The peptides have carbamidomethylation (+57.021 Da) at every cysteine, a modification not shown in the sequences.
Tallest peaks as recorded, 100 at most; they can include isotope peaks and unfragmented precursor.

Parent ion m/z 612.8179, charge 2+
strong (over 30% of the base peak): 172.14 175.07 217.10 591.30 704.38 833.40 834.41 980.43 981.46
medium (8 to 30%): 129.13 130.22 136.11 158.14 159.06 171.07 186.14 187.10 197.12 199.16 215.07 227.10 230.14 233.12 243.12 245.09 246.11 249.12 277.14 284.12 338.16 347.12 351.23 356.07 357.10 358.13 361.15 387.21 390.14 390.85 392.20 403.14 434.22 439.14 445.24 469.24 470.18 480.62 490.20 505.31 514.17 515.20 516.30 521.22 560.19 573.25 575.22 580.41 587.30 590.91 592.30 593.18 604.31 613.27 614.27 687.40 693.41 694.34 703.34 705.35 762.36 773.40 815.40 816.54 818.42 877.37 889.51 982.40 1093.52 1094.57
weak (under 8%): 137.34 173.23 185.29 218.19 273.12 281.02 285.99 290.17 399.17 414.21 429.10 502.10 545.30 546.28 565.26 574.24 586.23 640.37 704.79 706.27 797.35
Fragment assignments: y1 = 175.07; a2 = 217.10; b2-H2O = 227.10; b2 = 245.09; y2-NH3 = 273.12; y2 = 290.17; b3 = 392.20; y3 = 403.14; y4 = 490.20; b4 = 521.22; y5-H2O = 573.25; y5 = 591.30; y5 M+1 = 592.30; y6 = 704.38; y7-H2O = 815.40; y7 = 833.40; y7 M+1 = 834.41; y8 = 980.43; y8 M+1 = 981.46; y9 = 1093.52; y9 M+1 = 1094.57
Sequence: MLFELTSIDR 99%
Mods: none | Share of listed intensity explained: 46% | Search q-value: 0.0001 | Taxon: Trichodesmium erythraeum | Order not fixed by the main ion series: none

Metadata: The biological source of the sample is Trichodesmium erythraeum IMS101. Trichodesmium erythraeum IMS101 was grown under replete, iron-limited, phosphorus-limited and Fe/P co-limited conditions. Cell lines had been selected under 380 or 750 ppm CO2 for about 7 years. The study compares label-free proteomes across nutrient and CO2 treatments with three biological replicates each. The sample: strain: IMS101. Peptides were generated by digestion with trypsin. Measured on Orbitrap Fusion. Expect fragment mass errors of up to 0.5 m/z.